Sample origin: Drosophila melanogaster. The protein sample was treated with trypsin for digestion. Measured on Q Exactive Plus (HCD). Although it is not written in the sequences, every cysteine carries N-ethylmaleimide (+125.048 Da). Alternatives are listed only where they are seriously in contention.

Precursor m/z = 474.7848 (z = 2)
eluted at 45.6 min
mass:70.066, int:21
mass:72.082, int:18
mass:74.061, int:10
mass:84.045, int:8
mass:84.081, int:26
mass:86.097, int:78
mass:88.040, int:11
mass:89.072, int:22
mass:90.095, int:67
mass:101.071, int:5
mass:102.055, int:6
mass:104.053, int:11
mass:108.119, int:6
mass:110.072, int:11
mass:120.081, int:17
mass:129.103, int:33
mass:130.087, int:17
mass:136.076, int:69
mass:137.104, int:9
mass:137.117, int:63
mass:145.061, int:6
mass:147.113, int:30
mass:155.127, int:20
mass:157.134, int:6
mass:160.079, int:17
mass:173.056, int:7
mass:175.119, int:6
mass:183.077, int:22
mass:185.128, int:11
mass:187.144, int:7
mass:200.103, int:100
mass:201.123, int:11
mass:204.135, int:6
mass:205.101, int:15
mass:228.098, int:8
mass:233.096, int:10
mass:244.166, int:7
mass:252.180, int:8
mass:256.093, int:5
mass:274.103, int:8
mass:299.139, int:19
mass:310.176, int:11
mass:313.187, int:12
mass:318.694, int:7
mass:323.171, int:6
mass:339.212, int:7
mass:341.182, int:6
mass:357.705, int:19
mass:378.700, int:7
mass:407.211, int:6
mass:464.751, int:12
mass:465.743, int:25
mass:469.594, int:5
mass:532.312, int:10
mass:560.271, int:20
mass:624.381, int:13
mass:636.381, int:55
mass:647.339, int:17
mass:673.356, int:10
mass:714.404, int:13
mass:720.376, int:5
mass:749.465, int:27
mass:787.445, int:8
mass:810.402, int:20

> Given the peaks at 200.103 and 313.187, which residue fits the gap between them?
With a residue mass of 113.084, leucine or isoleucine (L/I) matches the gap of 113.084.

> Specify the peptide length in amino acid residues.
It has 9 residues.

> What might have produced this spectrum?
AQLPTVSPK[+8.0142]
Chance of being right: 0.99

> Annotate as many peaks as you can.
70.066 is Imm-P; 72.082 is Imm-V; 74.061 is Imm-T; 84.045 is Imm-Q-NH3; 86.097 is Imm-L/I; 101.071 is Imm-Q; 137.117 is y1-H2O; 155.127 is y1; 183.077 is b2-NH3; 200.103 is b2; 252.180 is y2; 313.187 is b3; 318.694 is y6++; 339.212 is y3; 636.381 is y6; 749.465 is y7